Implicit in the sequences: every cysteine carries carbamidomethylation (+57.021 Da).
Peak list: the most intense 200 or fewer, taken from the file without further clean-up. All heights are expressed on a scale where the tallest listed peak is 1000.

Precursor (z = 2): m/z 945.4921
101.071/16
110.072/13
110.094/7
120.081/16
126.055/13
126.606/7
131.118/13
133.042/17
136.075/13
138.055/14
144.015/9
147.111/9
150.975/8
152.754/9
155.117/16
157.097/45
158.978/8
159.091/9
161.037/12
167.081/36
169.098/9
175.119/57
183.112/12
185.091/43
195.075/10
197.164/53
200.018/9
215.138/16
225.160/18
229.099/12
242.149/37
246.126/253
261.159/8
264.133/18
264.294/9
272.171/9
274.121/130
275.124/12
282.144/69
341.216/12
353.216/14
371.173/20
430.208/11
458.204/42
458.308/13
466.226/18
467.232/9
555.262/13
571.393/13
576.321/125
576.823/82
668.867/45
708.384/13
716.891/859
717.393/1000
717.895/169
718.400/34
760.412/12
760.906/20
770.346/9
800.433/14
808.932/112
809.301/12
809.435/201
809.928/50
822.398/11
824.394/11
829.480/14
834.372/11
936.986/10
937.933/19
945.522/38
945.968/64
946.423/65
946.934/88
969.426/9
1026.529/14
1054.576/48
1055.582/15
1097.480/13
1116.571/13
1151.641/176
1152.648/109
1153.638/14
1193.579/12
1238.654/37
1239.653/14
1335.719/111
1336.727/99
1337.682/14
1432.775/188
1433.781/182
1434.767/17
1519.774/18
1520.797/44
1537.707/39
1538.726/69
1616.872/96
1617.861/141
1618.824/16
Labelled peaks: [(101.071, "Q immonium"), (133.042, "a1"), (157.097, "internal PS-CO"), (167.081, "internal PS-H2O"), (175.119, "y1"), (185.091, "internal PS"), (246.126, "a2"), (264.133, "internal PSP-H2O"), (274.121, "b2"), (275.124, "b2 13C"), (282.144, "internal PSP"), (371.173, "b3"), (430.208, "a4"), (458.204, "b4"), (458.308, "y4"), (466.226, "internal PSPPS"), (467.232, "internal PSPPS 13C"), (555.262, "b5"), (571.393, "y5"), (576.321, "y10(2+)"), (576.823, "y10(2+) 13C"), (708.384, "y13-NH3(2+)"), (716.891, "y13(2+)"), (717.393, "y13(2+) 13C"), (717.895, "y13(2+) 13C2"), (718.400, "y13(2+) 13C3"), (760.412, "y14(2+)"), (800.433, "y15-NH3(2+)"), (808.932, "y15(2+)"), (809.435, "y15(2+) 13C"), (829.480, "y7"), (936.986, "precursor-NH3(2+)"), (1054.576, "y9"), (1055.582, "y9 13C"), (1151.641, "y10"), (1152.648, "y10 13C"), (1238.654, "y11"), (1239.653, "y11 13C"), (1335.719, "y12"), (1336.727, "y12 13C"), (1432.775, "y13"), (1433.781, "y13 13C"), (1616.872, "y15")]
ID: CLPSPPSPPQEEIGLIR, 0.99
Elemental formula: C83H136N22O26S; Theoretical neutral mass: 1888.9717 Da; Mass error: -1.1 ppm; Bond coverage: 11 of 16; From protein: Large ribosomal subunit protein uL10m (MRPL10, Q7Z7H8); Residues: 64-80; Organism: Homo sapiens

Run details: Sample species: Homo sapiens. Sample conditions: fraction: 06. Precursor fragmentation: HCD.